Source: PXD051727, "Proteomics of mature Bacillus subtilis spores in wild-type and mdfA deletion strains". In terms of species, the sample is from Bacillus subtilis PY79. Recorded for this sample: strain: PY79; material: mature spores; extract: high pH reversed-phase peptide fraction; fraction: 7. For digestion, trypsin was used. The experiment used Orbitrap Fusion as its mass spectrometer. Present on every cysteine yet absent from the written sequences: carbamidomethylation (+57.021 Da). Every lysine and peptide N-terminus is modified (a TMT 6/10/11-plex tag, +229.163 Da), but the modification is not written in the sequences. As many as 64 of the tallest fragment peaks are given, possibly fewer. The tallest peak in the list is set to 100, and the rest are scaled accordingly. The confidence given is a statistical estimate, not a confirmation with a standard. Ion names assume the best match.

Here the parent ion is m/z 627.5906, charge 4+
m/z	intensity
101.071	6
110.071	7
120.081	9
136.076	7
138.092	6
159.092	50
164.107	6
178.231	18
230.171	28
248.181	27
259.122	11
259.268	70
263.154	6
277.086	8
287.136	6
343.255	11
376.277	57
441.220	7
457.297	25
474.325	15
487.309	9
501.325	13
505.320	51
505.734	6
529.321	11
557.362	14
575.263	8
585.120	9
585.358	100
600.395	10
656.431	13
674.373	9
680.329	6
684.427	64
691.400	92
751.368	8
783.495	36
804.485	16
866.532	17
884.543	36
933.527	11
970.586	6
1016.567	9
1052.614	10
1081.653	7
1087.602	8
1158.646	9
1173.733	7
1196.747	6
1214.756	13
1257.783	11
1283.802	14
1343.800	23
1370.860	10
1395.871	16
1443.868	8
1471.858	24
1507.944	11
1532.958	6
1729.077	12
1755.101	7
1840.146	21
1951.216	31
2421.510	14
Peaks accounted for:
b3+ 585.36
y3+ 691.40
b4+ 684.43
y1+ 376.28
y2+ 505.32
imm W 159.09
b5+ 783.50
b6+ 884.54
cleaved tag 230.17
b2+ 457.30
b6-H2O+ 866.53
y4+ 804.49
a3+ 557.36
a4+ 656.43
b1+ 343.26
y5+ 933.53
b7-H2O+ 1052.61
y6-CH4SO+ 1016.57
y2-H2O+ 487.31
y3-NH3+ 674.37
y8-CH4SO+ 1158.65
y7-CH4SO+ 1087.60
internal-M(ox)E 277.09
internal-SQA 287.14
imm Q 101.07
Best hit: INQVVTWSQAAM(ox)EIWEK (confident)
Modifications: oxidation on M12 | Chemical formula: C108[13C]8H181N25[15N]2O32S | Bonds covered: 11 of 16 | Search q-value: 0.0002 | Protein match: UPF0478 protein YtxG (ytxG, P40779) | Precursor neutral mass: 2506.333 Da